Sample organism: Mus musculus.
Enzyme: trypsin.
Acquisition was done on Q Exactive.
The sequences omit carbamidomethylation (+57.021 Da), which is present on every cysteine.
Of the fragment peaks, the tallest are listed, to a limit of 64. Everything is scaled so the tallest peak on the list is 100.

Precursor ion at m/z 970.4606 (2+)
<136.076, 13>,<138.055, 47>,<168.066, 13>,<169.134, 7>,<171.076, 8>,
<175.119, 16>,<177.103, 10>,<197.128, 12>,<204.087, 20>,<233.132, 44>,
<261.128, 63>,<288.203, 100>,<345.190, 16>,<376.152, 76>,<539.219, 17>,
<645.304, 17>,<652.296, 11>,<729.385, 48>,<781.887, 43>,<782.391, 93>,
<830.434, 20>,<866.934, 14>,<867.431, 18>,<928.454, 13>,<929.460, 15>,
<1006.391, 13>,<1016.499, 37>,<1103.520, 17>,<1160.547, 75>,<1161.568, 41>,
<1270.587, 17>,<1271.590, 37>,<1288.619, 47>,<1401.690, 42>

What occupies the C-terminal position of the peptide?
Arginine, written R.

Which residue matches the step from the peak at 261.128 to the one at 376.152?
A residue mass of 115.027, that of aspartate (D), matches the observed gap of 115.024.

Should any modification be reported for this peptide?
Yes. To be listed: oxidation on M1.

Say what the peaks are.
136.076 (Y immonium) | 175.119 (y1) | 197.128 (b2-64) | 233.132 (a2) | 261.128 (b2) | 288.203 (y2) | 376.152 (b3) | 539.219 (b4) | 652.296 (b5) | 729.385 (y6) | 830.434 (y7) | 1016.499 (y9) | 1103.520 (y10) | 1160.547 (y11) | 1270.587 (y12-18) | 1271.590 (y12-17) | 1288.619 (y12) | 1401.690 (y13)

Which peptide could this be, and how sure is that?
1. M(+15.99)LDYLQGSGETPQTDIR (confident, 99%)

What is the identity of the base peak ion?
The ion at m/z 288.203 is y2, corresponding to the last 2 residues (IR), charge 1+.

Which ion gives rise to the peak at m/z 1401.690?
The ion y13 gives the peak at m/z 1401.690; it corresponds to the last 13 residues (LQGSGETPQTDIR), charge 1+.

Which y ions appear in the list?
y1, y2, y6, y7, y9, y10, y11, y12 and y13.